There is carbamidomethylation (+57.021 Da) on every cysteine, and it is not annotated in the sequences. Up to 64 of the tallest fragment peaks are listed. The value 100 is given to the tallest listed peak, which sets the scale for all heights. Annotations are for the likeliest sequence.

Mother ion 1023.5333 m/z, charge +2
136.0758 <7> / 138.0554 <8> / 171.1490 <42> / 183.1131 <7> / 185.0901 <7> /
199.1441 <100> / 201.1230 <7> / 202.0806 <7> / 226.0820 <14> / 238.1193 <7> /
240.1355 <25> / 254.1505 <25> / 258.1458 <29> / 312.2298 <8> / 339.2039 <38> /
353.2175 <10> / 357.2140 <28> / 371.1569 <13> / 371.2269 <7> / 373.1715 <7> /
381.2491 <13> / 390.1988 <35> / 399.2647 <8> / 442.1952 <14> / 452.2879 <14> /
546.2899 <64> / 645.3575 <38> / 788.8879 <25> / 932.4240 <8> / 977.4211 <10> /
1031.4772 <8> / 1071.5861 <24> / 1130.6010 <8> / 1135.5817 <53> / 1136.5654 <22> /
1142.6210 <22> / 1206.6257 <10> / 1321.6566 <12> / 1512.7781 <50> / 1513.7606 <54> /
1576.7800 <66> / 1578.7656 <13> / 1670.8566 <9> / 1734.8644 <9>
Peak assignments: 390.1988: y_3+ +NEK, 546.2899: y_5+ +GV, 645.3575: y_6+ +V, 1135.5817: y_10+, 1206.6257: y_11+ +A, 1321.6566: y_12+ +D, 1576.7800: y_15+ +PSA, 788.8879: y_15++, 1734.8644: y_17+ +SA, 199.1441: b_2+ +VV, 312.2298: b_3+ +I, 399.2647: b_4+ +S, 258.1458: y_2-H2O+, 373.1715: y_3-NH3+, 1071.5861: y_10-CH4SO+, 1142.6210: y_11-CH4SO+, 1512.7781: y_15-CH4SO+, 381.2491: b_4-H2O+, 452.2879: b_5-H2O+, 171.1490: a_2+, 183.1131: internal IS-H2O, 201.1230: internal IS, 371.1569: internal PSAD, 442.1952: internal PSADA
Top hit: VVISAPSADAPM[Oxidation]FVVGVNEK
Assignment confidence: 99%
Mods: oxidation on M12
Precursor mass error: +0.8 ppm
Matched intensity: 68%
Backbone bonds with an ion: 10 of 19
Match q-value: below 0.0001
Taxon: Solanum lycopersicum
Measured neutral mass: 2045.052 Da
Order not fixed by the main ion series: P6-A8, P11-V14, G16-V17, N18-K20

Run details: Species of origin: Solanum lycopersicum. Sample conditions: strain: Micro-Tom; material: stamens from 10 mm floral buds. Proteins were proteolysed with trypsin. Measurements were performed with Q Exactive as the instrument.